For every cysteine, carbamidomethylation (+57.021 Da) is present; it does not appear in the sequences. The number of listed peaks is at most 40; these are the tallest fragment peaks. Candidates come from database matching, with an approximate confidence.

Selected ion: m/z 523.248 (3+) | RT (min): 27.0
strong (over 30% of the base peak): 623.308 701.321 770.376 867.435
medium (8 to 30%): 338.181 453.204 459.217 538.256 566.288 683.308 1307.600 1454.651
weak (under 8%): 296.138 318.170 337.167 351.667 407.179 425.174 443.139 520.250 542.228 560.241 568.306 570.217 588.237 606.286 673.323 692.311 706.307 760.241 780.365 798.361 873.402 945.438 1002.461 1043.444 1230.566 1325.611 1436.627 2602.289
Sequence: IEGHTYPFGLDYR
Certainty: 99%
Mods: none
Formula: C73H102N18O21
Explained intensity: 87%
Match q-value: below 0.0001
Protein match: V-type proton ATPase subunit a (PDIGIT_LOCUS3810, A0A9W4U7K6)
Residues whose order the peaks leave open: G3-T5, Y12-R13
Ion assignments: y2 at 338.181; int. EGHT at 425.174; y3 at 453.204; b5-H2O at 520.250; b5 at 538.256; y4 at 566.288; y5-NH3 at 606.286; y5 at 623.308; a6 at 673.323; b6-H2O at 683.308; b6 at 701.321; y6 at 770.376; b7-H2O at 780.365; b7 at 798.361; y7 at 867.435; b8 at 945.438; b9 at 1002.461; b11 at 1230.566; y11-H2O at 1307.600; y11 at 1325.611; y12-H2O at 1436.627; y12 at 1454.651

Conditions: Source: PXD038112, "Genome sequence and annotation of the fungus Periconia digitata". Species: Periconia digitata. Protease: trypsin. Acquired on timsTOF Pro.